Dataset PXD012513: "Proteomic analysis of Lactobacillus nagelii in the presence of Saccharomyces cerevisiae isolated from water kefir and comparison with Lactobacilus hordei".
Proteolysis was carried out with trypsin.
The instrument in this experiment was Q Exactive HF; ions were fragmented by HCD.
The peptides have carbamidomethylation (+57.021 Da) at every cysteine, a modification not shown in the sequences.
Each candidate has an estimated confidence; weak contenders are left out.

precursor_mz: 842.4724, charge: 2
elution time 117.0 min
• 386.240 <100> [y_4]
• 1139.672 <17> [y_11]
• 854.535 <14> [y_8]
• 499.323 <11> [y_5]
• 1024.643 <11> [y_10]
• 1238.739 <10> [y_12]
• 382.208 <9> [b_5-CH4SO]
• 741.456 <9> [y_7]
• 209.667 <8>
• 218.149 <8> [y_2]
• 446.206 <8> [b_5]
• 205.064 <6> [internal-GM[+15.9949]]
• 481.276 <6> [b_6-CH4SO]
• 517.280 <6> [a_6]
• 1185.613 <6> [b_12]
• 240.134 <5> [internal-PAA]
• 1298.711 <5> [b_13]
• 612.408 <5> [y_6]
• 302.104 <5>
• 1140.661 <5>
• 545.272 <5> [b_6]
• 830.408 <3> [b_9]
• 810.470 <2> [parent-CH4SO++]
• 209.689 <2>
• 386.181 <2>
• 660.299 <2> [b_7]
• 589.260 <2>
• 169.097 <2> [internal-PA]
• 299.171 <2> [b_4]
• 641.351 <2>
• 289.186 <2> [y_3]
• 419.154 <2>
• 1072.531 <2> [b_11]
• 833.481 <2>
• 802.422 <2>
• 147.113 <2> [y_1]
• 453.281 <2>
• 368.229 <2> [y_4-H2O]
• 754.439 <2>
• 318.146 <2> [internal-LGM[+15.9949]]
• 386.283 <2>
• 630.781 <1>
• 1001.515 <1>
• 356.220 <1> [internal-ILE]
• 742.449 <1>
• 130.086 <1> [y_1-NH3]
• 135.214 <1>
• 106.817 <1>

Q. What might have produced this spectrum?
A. AGLGM[+15.9949]VDGILELIPAAK (firm)